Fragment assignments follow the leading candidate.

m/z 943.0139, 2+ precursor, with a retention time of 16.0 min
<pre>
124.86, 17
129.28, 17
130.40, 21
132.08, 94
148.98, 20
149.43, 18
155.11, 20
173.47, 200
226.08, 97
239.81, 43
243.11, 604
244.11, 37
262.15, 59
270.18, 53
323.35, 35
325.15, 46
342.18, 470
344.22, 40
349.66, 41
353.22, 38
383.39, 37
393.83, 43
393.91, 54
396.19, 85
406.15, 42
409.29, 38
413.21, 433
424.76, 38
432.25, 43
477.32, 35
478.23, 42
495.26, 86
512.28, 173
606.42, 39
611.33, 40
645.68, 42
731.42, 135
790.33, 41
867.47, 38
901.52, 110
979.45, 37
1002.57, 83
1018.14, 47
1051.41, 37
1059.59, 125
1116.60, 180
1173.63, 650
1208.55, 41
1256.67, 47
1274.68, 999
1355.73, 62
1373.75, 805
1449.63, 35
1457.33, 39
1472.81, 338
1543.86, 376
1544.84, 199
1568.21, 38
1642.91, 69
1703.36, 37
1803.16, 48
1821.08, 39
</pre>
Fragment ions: y2 at 262.15, y4 at 432.25, y6 at 731.42, y8 at 901.52, y9 at 1002.57, y10 at 1059.59, y11 at 1116.60, y12 at 1173.63, y13 at 1274.68, y14 at 1373.75, y15 at 1472.81, y16 at 1543.86, y17 at 1642.91, b2 at 243.11, b3 at 342.18, b4 at 413.21, b5 at 512.28, y13-H2O at 1256.67, y14-H2O at 1355.73, b2-NH3 at 226.08, b3-NH3 at 325.15, b4-NH3 at 396.19, b5-NH3 at 495.26, int(VAV) at 270.18
Ranked matches:
- NQVAVVTGGGTGIGK(gg)AVSR (99%)
Formula: C78H137N27O27 | Mass error: -2.4 ppm | Explained intensity: 78% | Backbone bonds with an ion: 13 of 18 | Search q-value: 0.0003 | Organism: Mus musculus

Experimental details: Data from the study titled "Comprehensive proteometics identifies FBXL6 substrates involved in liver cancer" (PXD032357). The specimen is from Mus musculus. Sample details: material: liver tissue; health: tumour-adjacent tissue. The enzyme used for digestion was trypsin. Note that the data were acquired on Orbitrap Fusion with HCD fragmentation.